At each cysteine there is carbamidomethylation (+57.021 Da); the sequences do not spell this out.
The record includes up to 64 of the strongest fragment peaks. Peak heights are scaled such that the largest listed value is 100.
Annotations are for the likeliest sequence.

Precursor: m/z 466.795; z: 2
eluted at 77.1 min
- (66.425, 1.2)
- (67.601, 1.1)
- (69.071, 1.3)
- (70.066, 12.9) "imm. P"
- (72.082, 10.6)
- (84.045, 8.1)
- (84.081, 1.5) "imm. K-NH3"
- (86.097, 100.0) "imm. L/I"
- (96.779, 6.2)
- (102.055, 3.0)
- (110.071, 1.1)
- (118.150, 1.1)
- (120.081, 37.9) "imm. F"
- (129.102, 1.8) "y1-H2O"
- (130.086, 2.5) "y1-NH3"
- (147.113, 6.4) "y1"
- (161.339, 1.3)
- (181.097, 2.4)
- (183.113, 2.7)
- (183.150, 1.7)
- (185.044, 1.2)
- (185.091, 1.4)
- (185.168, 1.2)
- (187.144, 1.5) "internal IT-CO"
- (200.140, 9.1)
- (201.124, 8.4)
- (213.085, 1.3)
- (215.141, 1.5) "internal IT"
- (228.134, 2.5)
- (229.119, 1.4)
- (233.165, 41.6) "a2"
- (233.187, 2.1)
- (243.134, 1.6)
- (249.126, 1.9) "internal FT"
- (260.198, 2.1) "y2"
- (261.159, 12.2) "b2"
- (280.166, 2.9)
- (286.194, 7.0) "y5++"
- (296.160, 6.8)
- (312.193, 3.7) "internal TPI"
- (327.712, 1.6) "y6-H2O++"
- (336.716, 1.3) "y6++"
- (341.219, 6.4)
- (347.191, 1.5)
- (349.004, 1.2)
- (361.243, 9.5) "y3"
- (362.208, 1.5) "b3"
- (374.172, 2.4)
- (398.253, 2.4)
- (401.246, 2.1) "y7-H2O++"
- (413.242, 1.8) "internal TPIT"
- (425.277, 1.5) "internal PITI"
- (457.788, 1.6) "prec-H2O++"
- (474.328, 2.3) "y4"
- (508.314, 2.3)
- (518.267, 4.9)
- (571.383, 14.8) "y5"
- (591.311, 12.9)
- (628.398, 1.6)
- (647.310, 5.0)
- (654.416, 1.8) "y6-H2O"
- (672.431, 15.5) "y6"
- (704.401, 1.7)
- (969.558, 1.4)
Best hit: LFTPITIK [secure]
Mods: none
Elemental formula: C46H77N9O11
Matched intensity: 70%
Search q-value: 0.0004
Source protein: NADPH dehydrogenase (namA, P54550)
Protein's organism: Bacillus subtilis
Order not shown by the fragments: L1-F2

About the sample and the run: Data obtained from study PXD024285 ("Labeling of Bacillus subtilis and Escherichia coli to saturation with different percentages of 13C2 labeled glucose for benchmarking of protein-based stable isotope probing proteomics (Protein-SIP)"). Organisms in this study: Escherichia coli and Bacillus subtilis subsp. subtilis 6051-HGW. The digesting enzyme was trypsin. Instrument: Q Exactive Plus; fragmentation: HCD.